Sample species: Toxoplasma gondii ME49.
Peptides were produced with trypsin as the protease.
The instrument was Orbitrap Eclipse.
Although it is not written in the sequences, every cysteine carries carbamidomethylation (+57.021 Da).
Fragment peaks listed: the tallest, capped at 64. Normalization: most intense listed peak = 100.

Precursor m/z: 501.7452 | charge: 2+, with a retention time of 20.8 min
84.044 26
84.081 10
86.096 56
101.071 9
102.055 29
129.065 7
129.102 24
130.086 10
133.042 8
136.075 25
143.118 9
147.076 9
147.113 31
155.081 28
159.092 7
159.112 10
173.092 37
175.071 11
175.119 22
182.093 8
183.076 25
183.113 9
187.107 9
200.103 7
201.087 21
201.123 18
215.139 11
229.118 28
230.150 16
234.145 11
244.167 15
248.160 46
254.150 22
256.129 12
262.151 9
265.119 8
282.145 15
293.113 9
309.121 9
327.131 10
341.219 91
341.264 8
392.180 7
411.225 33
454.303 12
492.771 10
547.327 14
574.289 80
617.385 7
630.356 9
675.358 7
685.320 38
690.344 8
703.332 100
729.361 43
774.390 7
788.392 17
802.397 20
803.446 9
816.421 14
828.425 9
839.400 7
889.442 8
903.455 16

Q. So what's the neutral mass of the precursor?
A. Neutral mass = 2 × (m/z − 1.00728) = 1001.476 Da.

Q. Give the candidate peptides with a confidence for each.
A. EAVEYYTK
Assignment confidence: near certain

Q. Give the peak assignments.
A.
- 84.044: immonium E-H2O
- 84.081: immonium K-NH3
- 102.055: a1
- 129.102: y1-H2O
- 130.086: y1-NH3
- 136.075: immonium Y
- 147.113: y1
- 173.092: a2
- 183.076: b2-H2O
- 201.087: b2
- 201.123: internal-VE-CO
- 229.118: internal-VE
- 230.150: y2-H2O
- 248.160: y2
- 265.119: internal-YT
- 282.145: b3-H2O
- 293.113: internal-EY
- 392.180: internal-VEY
- 411.225: y3
- 574.289: y4
- 685.320: y5-H2O
- 703.332: y5
- 802.397: y6
Likely co-fragmented peptide: SSVCDIPPK (2+), giving b2 175.071, y2 244.167, y3 341.219, y4 454.303, y6 729.361, y7 828.425